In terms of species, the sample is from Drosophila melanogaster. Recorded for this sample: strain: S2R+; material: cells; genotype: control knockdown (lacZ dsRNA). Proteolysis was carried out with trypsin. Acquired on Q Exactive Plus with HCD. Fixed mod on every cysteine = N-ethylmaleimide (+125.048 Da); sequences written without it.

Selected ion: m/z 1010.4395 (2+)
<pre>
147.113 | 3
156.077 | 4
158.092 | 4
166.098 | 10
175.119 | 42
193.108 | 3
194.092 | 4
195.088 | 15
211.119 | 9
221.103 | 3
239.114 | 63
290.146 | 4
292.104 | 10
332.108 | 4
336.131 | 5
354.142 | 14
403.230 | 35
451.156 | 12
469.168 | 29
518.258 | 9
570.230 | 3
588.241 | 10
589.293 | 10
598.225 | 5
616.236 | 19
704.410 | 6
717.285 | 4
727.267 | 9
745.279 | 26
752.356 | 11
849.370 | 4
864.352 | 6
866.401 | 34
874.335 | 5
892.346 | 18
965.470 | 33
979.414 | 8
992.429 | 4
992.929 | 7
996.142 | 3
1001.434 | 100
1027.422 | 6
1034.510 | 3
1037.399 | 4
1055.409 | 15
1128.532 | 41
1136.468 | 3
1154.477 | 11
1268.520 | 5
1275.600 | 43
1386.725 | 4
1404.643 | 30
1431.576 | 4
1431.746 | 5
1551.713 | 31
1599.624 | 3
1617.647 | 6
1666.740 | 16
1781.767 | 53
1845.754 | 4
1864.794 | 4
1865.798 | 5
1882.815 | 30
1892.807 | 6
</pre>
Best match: HTDDFEFYVNYADLDR
How sure: almost certain
PTMs: none; Molecular formula: C91H122N22O31; Calculated mass: 2018.8646 Da; Error: -0.1 ppm; Explained intensity: 89%; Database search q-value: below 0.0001; Protein's organism: Drosophila melanogaster
Peak assignments: 1001.434 -> parent-H2O++, 239.114 -> b2, 1781.767 -> y14, 1275.600 -> y10, 175.119 -> y1, 1128.532 -> y9, 403.230 -> y3, 866.401 -> y7, 965.470 -> y8, 1551.713 -> y12, 1882.815 -> y15, 1404.643 -> y11, 469.168 -> b4, 745.279 -> b6, 616.236 -> b5, 892.346 -> b7, 1666.740 -> y13, 1055.409 -> b8, 354.142 -> b3, 451.156 -> b4-H2O, 1154.477 -> b9, 752.356 -> y6, 589.293 -> y5, 588.241 -> a5, 727.267 -> b6-H2O, 211.119 -> a2, 518.258 -> y4, 1617.647 -> b13, 864.352 -> a7, 1027.422 -> a8, 336.131 -> b3-H2O, 1865.798 -> y15-NH3, 874.335 -> b7-H2O, 1268.520 -> b10, 598.225 -> b5-H2O, 290.146 -> y2, 1845.754 -> b15, 1037.399 -> b8-H2O, 717.285 -> a6, 1431.576 -> b11, 849.370 -> y7-NH3, 332.108 -> int. TDD, 158.092 -> y1-NH3, 1864.794 -> y15-H2O, 221.103 -> b2-H2O, 1136.468 -> b9-H2O